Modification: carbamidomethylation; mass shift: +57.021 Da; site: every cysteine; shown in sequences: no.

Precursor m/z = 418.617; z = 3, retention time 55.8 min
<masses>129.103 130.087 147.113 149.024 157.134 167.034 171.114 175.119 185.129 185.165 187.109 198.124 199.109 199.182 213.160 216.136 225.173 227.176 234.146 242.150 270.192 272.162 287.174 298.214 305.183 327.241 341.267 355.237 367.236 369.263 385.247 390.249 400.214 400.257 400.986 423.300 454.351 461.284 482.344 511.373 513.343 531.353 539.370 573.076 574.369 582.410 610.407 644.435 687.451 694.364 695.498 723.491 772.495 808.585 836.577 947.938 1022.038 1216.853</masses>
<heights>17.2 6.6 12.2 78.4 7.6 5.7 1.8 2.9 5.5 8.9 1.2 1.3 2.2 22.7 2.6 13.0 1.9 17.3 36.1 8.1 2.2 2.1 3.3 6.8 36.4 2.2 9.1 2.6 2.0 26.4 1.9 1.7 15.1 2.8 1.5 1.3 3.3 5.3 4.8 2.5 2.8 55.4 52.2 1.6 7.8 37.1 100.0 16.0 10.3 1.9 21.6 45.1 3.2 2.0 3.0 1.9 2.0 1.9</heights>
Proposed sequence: RIVLGAILLASK
Confidence: 0.99
Mods: none | Bond coverage: 10 of 11 | Order not shown by the fragments: R1-I2
Matched peaks:
ion	m/z
y1	147.113
y2	234.146
y3	305.183
y5	531.353
y6	644.435
y8	772.495
b2	270.192
b3	369.263
b4	482.344
b5	539.370
b6	610.407
b7	723.491
b8	836.577
y1-H2O	129.103
y1-NH3	130.087
y2-H2O	216.136
y3-H2O	287.174
y4-H2O	400.257
y5-H2O	513.343
a3	341.267
a4	454.351
a5	511.373
a6	582.410
a7	695.498
a8	808.585
int AI-CO	157.134
int LG	171.114
int AI	185.129
int IV-CO	185.165
int IL-CO	199.182
int IV	213.160
int IL	227.176
int LGA	242.150
int LAS	272.162
int AIL	298.214
int LGAI	355.237
int LLAS	385.247

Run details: Taxon: Homo sapiens. Cleavage enzyme: trypsin. The peptide ions were fragmented by HCD.